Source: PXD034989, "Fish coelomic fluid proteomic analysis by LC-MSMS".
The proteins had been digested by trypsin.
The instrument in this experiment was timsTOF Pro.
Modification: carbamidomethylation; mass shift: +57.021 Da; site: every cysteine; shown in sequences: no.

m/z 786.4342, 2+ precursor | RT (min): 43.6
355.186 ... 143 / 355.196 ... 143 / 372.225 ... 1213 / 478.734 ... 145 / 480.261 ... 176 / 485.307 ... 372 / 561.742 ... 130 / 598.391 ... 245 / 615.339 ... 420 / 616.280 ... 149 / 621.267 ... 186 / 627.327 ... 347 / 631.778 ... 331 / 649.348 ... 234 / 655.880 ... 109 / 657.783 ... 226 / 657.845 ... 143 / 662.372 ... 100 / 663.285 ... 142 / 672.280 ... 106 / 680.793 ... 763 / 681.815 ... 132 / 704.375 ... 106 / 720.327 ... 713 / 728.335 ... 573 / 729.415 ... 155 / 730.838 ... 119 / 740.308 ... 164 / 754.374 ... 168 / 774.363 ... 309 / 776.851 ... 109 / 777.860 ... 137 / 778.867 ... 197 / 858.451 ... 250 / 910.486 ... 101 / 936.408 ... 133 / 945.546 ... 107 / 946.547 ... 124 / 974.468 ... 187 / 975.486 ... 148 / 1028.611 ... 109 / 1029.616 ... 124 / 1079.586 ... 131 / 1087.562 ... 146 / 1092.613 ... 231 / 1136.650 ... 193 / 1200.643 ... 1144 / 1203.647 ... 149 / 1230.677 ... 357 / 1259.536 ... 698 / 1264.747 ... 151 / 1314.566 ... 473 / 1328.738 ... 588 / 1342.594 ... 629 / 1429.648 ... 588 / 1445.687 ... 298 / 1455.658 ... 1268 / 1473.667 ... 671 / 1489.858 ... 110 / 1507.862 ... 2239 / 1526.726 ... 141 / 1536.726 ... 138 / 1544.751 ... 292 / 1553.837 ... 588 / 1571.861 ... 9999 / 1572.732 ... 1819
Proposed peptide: DKVHFM(ox)TVLLPQK - 0.99
Mods: oxidation on M6
Calculated mass: 1570.8541 Da
Precursor mass error: -0.2 ppm
Bond coverage: 9 of 12
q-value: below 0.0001
Precursor neutral mass: 1570.854 Da
Residues the ladder does not order: D1-K2, T7-V8, Q12-K13
Explained peaks:
- y3-NH3, 355.196
- y3, 372.225
- b8-H2O^2+, 478.734
- b4, 480.261
- y4, 485.307
- y5, 598.391
- y10^2+, 615.339
- b5, 627.327
- b11^2+, 649.348
- b12-H2O^2+, 704.375
- b6, 774.363
- y8, 945.546
- y8 isotope, 946.547
- b8, 974.468
- y9-CH4SO, 1028.611
- y9-CH4SO isotope, 1029.616
- b9, 1087.562
- y9, 1092.613
- b10-CH4SO, 1136.650
- b10, 1200.643
- y11-CH4SO, 1264.747
- y11, 1328.738
- precursor, 1571.861